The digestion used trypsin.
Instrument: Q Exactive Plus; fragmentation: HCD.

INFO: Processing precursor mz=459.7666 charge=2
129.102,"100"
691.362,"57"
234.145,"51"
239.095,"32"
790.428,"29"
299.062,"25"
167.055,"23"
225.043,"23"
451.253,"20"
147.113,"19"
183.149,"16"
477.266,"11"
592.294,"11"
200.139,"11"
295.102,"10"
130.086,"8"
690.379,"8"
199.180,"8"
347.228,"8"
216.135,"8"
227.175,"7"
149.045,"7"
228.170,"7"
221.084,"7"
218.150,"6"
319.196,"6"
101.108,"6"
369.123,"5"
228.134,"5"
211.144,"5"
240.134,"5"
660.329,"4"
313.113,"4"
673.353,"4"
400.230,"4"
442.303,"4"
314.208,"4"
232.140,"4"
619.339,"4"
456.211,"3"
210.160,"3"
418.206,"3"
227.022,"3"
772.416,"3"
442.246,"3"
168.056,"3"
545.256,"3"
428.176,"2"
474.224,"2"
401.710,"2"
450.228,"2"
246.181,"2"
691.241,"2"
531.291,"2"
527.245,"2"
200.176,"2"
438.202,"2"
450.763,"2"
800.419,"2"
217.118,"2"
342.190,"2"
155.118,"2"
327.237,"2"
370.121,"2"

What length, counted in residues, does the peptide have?
It has 9 residues.

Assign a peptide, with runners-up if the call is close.
KVVDSATAK
Conf.: very strong, 99%
Runners-up: none found

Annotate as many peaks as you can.
129.102 y1-H2O+ | 691.362 y7+ | 790.428 y8+ | 451.253 prec-NH3++ | 147.113 y1+ | 477.266 y5+ | 592.294 y6+ | 200.139 y2-H2O+ | 130.086 y1-NH3+ | 228.170 b2+ | 218.150 y2+ | 319.196 y3+ | 101.108 a1+ | 211.144 b2-NH3+ | 673.353 y7-H2O+ | 210.160 b2-H2O+ | 772.416 b8+ | 200.176 a2+ | 450.763 prec-H2O++ | 342.190 b7-H2O++ | 327.237 b3+

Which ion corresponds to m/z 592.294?
The ion y6+ accounts for m/z 592.294: the last 6 residues (DSATAK), charge 1+.

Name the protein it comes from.
Uncharacterized protein (AXG93_1860s1430, A0A176VFV6), residues 195 to 203.

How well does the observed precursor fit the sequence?
theoretical_mz=459.7664; error=+0.5 ppm.